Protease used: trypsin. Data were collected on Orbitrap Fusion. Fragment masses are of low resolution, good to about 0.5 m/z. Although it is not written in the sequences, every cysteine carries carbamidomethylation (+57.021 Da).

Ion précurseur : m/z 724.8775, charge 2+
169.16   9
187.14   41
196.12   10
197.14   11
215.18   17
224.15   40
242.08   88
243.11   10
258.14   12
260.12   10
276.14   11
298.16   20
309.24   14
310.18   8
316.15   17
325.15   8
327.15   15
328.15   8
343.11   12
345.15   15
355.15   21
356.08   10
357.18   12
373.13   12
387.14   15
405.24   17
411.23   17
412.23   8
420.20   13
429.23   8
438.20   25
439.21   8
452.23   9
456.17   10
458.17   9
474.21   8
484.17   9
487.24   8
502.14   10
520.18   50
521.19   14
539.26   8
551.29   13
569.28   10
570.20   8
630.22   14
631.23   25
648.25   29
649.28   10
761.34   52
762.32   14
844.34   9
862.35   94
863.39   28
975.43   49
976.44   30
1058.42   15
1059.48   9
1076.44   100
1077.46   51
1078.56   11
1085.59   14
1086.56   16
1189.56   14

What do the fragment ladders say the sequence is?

The precursor at m/z 724.8775 with charge 2+ has a neutral mass of 1447.740 Da.

y series, C-terminal end first, starting from the mass of water plus a proton (19.018):
y2 276.14: +257.12 = possibly A + W, or C(+57.02) + P, or E + K/Q, or R + T (order not shown)
y3 405.24: +129.10 = E
y4 520.18: +114.94 = D
y5 648.25: +128.07 = K/Q
y6 761.34: +113.09 = L/I
y7 862.35: +101.01 = T
y8 975.43: +113.08 = L/I
y9 1076.44: +101.01 = T
y10 1189.56: +113.12 = L/I
From the final y ion to the whole peptide (MH+): 259.19 = possibly C(+57.02) + V, or K/Q + M (order not shown)

b ions read from the N-terminal end; the starting point is a proton (1.007):
b ion 260.12: +259.11 = possibly C(+57.02) + V, or K/Q + M (order not shown)
b ion 373.13: +113.01 = L/I
b ion 474.21: +101.08 = T

Combined: [259.11 Da]LTLTL(K/Q)DE[257.12 Da]. These steps give only the mass of each gap. L is written for L/I.

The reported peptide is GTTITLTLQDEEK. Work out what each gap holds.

259.11 = GTT (calculated 259.117)
257.12 = EK (calculated 257.138)
The peptide's calculated mass is 1447.741 Da.

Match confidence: secure
Peaks accounted for: 242.08 b3-H2O | 258.14 y2-H2O | 260.12 b3 | 276.14 y2 | 345.15 a4 | 355.15 b4-H2O | 373.13 b4 | 387.14 y3-H2O | 405.24 y3 | 456.17 b5-H2O | 474.21 b5 | 502.14 y4-H2O | 520.18 y4 | 521.19 y4 M+1 | 569.28 b6-H2O | 630.22 y5-H2O | 631.23 y5-NH3 | 648.25 y5 | 649.28 y5 M+1 | 761.34 y6 | 762.32 y6 M+1 | 844.34 y7-H2O | 862.35 y7 | 863.39 y7 M+1 | 975.43 y8 | 976.44 y8 M+1 | 1076.44 y9 | 1077.46 y9 M+1 | 1189.56 y10